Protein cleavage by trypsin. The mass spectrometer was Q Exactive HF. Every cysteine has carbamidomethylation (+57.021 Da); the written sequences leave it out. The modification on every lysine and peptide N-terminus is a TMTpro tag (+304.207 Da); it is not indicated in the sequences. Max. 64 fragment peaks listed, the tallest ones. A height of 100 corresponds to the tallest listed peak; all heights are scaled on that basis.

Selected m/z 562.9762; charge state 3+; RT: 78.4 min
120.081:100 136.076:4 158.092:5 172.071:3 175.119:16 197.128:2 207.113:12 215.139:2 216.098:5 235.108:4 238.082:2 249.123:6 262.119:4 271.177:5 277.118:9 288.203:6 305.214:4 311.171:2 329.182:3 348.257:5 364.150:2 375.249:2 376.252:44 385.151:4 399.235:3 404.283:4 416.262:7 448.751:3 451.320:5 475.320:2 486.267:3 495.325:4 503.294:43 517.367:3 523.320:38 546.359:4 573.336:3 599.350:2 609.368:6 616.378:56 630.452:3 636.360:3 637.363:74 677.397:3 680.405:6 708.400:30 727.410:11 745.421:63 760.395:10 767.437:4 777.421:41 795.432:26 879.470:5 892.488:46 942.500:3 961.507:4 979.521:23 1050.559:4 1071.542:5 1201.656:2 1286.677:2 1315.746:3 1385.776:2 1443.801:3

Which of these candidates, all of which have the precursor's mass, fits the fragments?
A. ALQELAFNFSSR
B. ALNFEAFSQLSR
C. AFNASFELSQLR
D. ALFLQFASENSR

The answer is C, AFNASFELSQLR. b and y ions matched to peaks: 2 for A, 3 for B, 16 for C and 2 for D.

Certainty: 99%
Peak assignments: F immonium (120.08); b3 (637.36); y6 (745.42); y5 (616.38); y7 (892.49); b1 (376.25); y4 (503.29); b5-H2O (777.42); b2 (523.32); b4 (708.40); b5 (795.43); y8 (979.52); y1 (175.12); int SF-CO (207.11); y6-H2O (727.41); int FE (277.12); y3 (416.26); y2 (288.20); a4 (680.41); a3 (609.37); int FE-CO (249.12); int SQ (216.10); y1-NH3 (158.09); y2-NH3 (271.18); b7 (1071.54); a1 (348.26); cleaved tag (305.21); a5 (767.44); int SF (235.11); int FN (262.12); y9 (1050.56); y8-H2O (961.51); a2 (495.33); y4-NH3 (486.27); int LSQ (329.18); b6 (942.50); y3-NH3 (399.24); int SFE (364.15); int LSQ-H2O (311.17); y5-NH3 (599.35)